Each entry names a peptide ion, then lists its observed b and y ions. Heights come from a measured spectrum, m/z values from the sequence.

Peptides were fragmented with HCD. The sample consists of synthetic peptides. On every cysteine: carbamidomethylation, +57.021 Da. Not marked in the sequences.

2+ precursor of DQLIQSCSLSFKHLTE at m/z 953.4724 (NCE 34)
(148.0604 40) y1
(244.0928 1000) b2
(249.1081 10) y2
(357.1768 530) b3
(470.2609 50) b4
(499.2511 90) y4
(627.3461 60) y5
(775.3876 20) y13^2
(861.4465 30) y7
(974.5306 20) y8
(1061.5626 40) y9
(1221.5933 20) y10
(1308.6252 70) y11

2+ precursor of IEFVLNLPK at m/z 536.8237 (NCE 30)
(147.1128 10) y1
(243.1339 630) b2
(244.1656 180) y2
(342.2262 10) y6^2
(357.2496 50) y3
(390.2024 120) b3
(415.7604 40) y7^2
(471.2926 90) y4
(489.2708 30) b4
(584.3766 280) y5
(683.4450 230) y6
(716.3978 30) b6
(829.4818 10) b7
(830.5134 1000) y7
(959.5560 290) y8

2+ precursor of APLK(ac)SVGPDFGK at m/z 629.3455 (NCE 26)
(147.1128 70) y1
(169.0972 190) b2
(204.1343 150) y2
(282.1812 90) b3
(351.2027 310) y3
(452.2867 310) b4
(466.2296 10) y4
(488.7585 30) y9^2
(539.3188 90) b5
(545.3006 140) y10^2
(563.2824 120) y5
(593.8270 1000) y11^2
(620.3038 420) y6
(638.3872 120) b6
(695.4086 60) b7
(719.3723 170) y7
(806.4043 660) y8
(907.4883 160) b9
(976.5098 330) y9
(1054.5568 50) b10
(1089.5939 220) y10
(1111.5782 50) b11

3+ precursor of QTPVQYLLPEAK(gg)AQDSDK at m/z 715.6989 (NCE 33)
(147.1128 60) y1
(230.1135 150) b2
(262.1397 30) y2
(349.1718 100) y3
(426.2347 40) b4
(453.2198 40) y7^2
(464.1987 80) y4
(488.7383 50) y8^2
(554.2933 60) b5
(592.2573 110) y5
(601.7860 890) y10^2
(658.3281 110) y11^2
(663.2944 340) y6
(717.3566 100) b6
(796.4017 30) y13^2
(830.4407 50) b7
(860.4310 10) y14^2
(905.4323 170) y7
(943.5247 30) b8
(958.4916 30) y16^2
(976.4694 230) y8
(1105.5120 130) y9
(1202.5648 1000) y10
(1315.6488 140) y11
(1428.7329 50) y12
(1591.7963 30) y13

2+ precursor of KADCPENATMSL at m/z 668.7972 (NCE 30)
(132.1019 200) y1
(200.1394 10) b2
(219.1339 1000) y2
(315.1663 60) b3
(350.1744 130) y3
(351.1498 10) b6^2
(408.1713 90) b7^2
(443.6898 160) b8^2
(451.2221 20) y4
(475.1969 200) b4
(494.2137 180) b9^2
(559.7339 50) b10^2
(603.2499 70) b11^2
(701.2923 120) b6
(815.3352 120) b7
(862.3975 40) y8
(886.3723 280) b8
(987.4200 520) b9
(1118.4604 350) b10
(1205.4926 70) b11

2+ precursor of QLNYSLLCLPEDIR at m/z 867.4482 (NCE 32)
(175.1190 120) y1
(242.1499 250) b2
(288.2030 1000) y2
(356.1928 190) b3
(403.2299 70) y3
(519.2562 40) b4
(532.2725 30) y4
(606.2882 20) b5
(629.3253 600) y5
(719.3723 30) b6
(742.4094 260) y6
(832.4564 10) b7
(902.4400 570) y7
(1015.5241 500) y8
(1128.6082 280) y9
(1215.6401 420) y10
(1378.7035 150) y11
(1492.7465 240) y12

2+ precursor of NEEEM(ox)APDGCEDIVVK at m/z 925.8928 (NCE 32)
(147.1128 130) y1
(244.0928 350) b2
(246.1812 160) y2
(345.2496 150) y3
(373.1354 230) b3
(458.3337 110) y4
(502.1780 190) b4
(566.2712 130) y10^2
(573.3607 70) y5
(601.7897 30) y11^2
(649.2134 110) b5
(702.4033 40) y6
(720.2505 70) b6
(862.4339 30) y7
(919.4553 230) y8
(1034.4823 80) y9
(1131.5350 1000) y10
(1202.5721 270) y11
(1349.6075 90) y12
(1393.4519 20) b12
(1478.6501 40) y13
(1607.6927 20) y14

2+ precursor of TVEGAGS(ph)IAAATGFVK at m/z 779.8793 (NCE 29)
(147.1128 140) y1
(201.1234 720) b2
(246.1812 110) y2
(330.1660 200) b3
(387.1874 100) b4
(450.2711 200) y4
(551.3188 330) y5
(615.2999 80) y13^2
(622.3559 540) y6
(679.8212 230) y14^2
(693.3930 550) y7
(764.4301 1000) y8
(877.5142 240) y9
(1044.5126 110) y10
(1101.5341 270) y11
(1172.5712 100) y12
(1229.5925 340) y13
(1358.6351 110) y14

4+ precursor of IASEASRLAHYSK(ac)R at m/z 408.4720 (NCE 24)
(185.1284 60) b2
(298.1635 10) y4^2
(366.6930 50) y5^2
(410.8949 40) y10^3
(432.2565 60) y3
(453.9091 50) y11^3
(482.9198 810) y12^3
(486.2563 20) b13^3
(506.5988 1000) y13^3
(536.8041 10) y8^2
(580.3202 60) y9^2
(595.3198 120) y4
(615.8387 210) y10^2
(680.3600 170) y11^2
(715.3734 40) b7
(723.8760 90) y12^2
(728.8808 20) b13^2
(732.3787 20) y5

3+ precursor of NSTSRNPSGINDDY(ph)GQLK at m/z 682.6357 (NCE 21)
(147.1128 60) y1
(202.0822 300) b2
(260.1969 60) y2
(303.1299 30) b3
(422.6990 130) b8^2
(445.2769 30) y4
(451.2097 160) b9^2
(459.6839 80) y7^2
(507.7518 450) b10^2
(516.7053 690) y8^2
(546.2631 50) b5
(564.7733 300) b11^2
(573.2474 200) y9^2
(601.7581 130) y10^2
(622.2867 150) b12^2
(660.3060 170) b6
(679.8002 60) b13^2
(688.3066 150) y5
(693.8005 280) y12^2
(750.8220 70) y13^2
(801.3150 50) b14^2
(803.3335 220) y6
(828.8725 120) y14^2
(844.3907 130) b8
(872.3885 560) y15^2
(893.8550 30) b16^2
(901.4122 320) b9
(918.3605 440) y7
(922.9124 1000) y16^2
(950.3971 50) b17^2
(966.4284 140) y17^2
(1014.4963 310) b10
(1032.4034 790) y8
(1128.5392 50) b11
(1145.4874 30) y9
(1202.5089 170) y10

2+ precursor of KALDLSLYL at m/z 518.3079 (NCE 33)
(132.1019 640) y1
(295.1652 570) y2
(313.2234 90) b3
(428.2504 110) b4
(541.3344 170) b5
(628.3665 400) b6
(741.4505 1000) b7
(904.5139 270) b8

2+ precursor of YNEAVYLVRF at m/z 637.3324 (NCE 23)
(166.0863 457) y1
(278.1135 739) b2
(322.1874 239) y2
(407.1561 478) b3
(421.2558 261) y3
(478.1932 435) b4
(534.3398 261) y4
(554.7929 304) b9^2
(577.2617 261) b5
(697.4032 957) y5
(740.3250 109) b6
(796.4716 500) y6
(853.4091 43) b7
(867.5087 674) y7
(996.5513 1000) y8

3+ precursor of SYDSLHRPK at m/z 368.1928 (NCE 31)
(147.1128 40) y1
(244.1656 240) y2
(251.1026 130) b2
(269.1664 450) y4^2
(325.7085 200) y5^2
(366.1296 100) b3
(369.2245 320) y6^2
(400.2667 380) y3
(426.7379 590) y7^2
(508.2696 130) y8^2
(537.3256 1000) y4
(650.4097 200) y5
(737.4417 200) y6
(852.4686 130) y7